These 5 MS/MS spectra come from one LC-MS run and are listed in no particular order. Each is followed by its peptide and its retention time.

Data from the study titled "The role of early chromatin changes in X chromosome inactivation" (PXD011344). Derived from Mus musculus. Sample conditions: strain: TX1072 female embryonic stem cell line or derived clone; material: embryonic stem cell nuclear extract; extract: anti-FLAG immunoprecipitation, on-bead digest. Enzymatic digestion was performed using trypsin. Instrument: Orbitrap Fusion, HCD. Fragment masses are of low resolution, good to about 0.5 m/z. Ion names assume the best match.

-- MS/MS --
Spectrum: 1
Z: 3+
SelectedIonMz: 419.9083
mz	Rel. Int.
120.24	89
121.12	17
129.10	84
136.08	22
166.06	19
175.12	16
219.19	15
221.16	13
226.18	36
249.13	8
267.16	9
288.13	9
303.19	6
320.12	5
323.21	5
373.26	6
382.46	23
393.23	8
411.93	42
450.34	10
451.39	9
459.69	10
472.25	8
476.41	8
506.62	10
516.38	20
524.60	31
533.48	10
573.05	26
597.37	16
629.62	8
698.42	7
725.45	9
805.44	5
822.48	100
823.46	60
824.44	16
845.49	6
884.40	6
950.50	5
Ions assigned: 175.12 y1; 303.19 y2; 450.34 y3; 597.37 y4; 725.45 y5; 822.48 y6; 411.93 y6++; 950.50 y7; 524.60 y8++; 573.05 y9++; 382.46 y9+++; 267.16 b5++; 805.44 y6-NH3; 533.48 b5 or b9-H2O++; 120.24 imm. F; 823.46 y6 13C
Assignment: LPPKPQFFQR
Confidence in the match: high, 99%
Alternative assignments: n/a
Elution time: 27.6 minutes

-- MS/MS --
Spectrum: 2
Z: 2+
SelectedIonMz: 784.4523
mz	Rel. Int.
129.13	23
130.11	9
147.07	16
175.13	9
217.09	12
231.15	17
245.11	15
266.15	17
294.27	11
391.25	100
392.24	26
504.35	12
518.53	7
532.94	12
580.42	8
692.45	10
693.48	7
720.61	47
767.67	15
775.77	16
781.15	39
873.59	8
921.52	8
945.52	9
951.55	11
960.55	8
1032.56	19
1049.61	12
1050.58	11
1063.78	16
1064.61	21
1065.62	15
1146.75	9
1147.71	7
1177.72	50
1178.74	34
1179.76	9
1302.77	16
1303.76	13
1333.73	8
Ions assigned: 147.07 y1; 294.27 y2; 391.25 y3; 504.35 y4; 1032.56 y9; 1146.75 y10; 1302.77 y12; 720.61 y13++; 266.15 b2; 951.55 b9; 1064.61 b10; 532.94 b10++; 1177.72 b11; 129.13 y1-H2O; 775.77 p-H2O++; 392.24 y3 13C; 1065.62 b10 13C; 1147.71 y10 13C; 1178.74 b11 13C; 1303.76 y12 13C
Assignment: KHGVNTVSQIIPFK
Confidence in the match: high, 99%
Alternative assignments: n/a
Elution time: 29.3 minutes

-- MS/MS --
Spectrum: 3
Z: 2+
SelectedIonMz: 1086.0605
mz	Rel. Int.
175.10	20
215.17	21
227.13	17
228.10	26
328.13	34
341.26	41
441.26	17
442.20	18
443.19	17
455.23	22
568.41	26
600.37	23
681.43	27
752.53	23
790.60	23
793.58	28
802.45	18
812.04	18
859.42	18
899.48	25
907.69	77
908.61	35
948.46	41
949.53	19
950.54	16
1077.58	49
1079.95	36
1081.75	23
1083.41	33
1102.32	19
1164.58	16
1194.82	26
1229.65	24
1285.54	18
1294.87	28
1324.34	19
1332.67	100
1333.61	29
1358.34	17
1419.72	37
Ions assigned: 175.10 y1; 948.46 y8; 1164.58 y10; 1332.67 y12; 1419.72 y13; 802.45 y15++; 859.42 y16++; 227.13 b2; 341.26 b3; 568.41 b5; 681.43 b6; 752.53 b7; 793.58 y15-H2O++; 949.53 y8 13C; 1333.61 y12 13C
Assignment: IINLNLASPASEPENSSMKR
Confidence in the match: high, 99%
Alternative assignments: n/a
Elution time: 45.0 minutes

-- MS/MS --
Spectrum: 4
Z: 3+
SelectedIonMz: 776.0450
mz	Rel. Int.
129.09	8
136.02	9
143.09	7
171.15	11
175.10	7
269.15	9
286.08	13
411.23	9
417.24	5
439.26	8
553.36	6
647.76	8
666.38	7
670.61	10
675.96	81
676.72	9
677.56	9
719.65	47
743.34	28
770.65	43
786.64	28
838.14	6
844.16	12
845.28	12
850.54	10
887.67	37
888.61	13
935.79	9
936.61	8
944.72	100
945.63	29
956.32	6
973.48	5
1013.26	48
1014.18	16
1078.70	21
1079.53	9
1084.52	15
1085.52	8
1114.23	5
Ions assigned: 175.10 y1; 417.24 y3; 973.48 y8; 786.64 y13++; 844.16 y14++; 887.67 y15++; 944.72 y16++; 1013.26 y17++; 675.96 y17+++; 1078.70 y18++; 719.65 y18+++; 1114.23 y19++; 743.34 y19+++; 171.15 b2; 439.26 b4; 553.36 b5; 286.08 y2-NH3; 956.32 y8-NH3; 1084.52 y9-H2O; 143.09 a2; 411.23 a4; 677.56 b12++ or y11-H2O++; 1085.52 y9-H2O 13C
Assignment: VAMHNSDLSRLEQLGEENQR
Confidence in the match: high, 99%
Alternative assignments: n/a
Elution time: 37.7 minutes

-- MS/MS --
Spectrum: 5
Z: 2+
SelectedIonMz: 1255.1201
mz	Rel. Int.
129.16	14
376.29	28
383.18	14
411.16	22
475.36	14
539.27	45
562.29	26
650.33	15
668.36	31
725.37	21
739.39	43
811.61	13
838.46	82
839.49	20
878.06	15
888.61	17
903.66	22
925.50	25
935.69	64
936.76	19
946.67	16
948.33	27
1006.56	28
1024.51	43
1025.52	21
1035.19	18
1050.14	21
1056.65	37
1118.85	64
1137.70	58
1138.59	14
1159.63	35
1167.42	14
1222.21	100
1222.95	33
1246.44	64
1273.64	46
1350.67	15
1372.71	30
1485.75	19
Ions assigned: 376.29 y4; 475.36 y5; 562.29 y6; 725.37 y7; 888.61 y8; 1056.65 y10; 1159.63 y11; 1273.64 y12; 1372.71 y13; 1485.75 y14; 1050.14 y20++; 1118.85 y21++; 411.16 b4; 539.27 b5; 668.36 b6; 739.39 b7; 838.46 b8; 925.50 b9; 1024.51 b10; 1137.70 b11; 1350.67 b13; 811.61 b16++; 129.16 y1-H2O; 650.33 b6-H2O; 1006.56 b10-H2O; 383.18 a4; 1246.44 p-H2O++; 839.49 b8 13C; 1025.52 b10 13C; 1138.59 b11 13C
Assignment: ASDHKEAVSVLVNCPAYYSVSAAK
Confidence in the match: high, 99%
Alternative assignments: n/a
Elution time: 51.1 minutes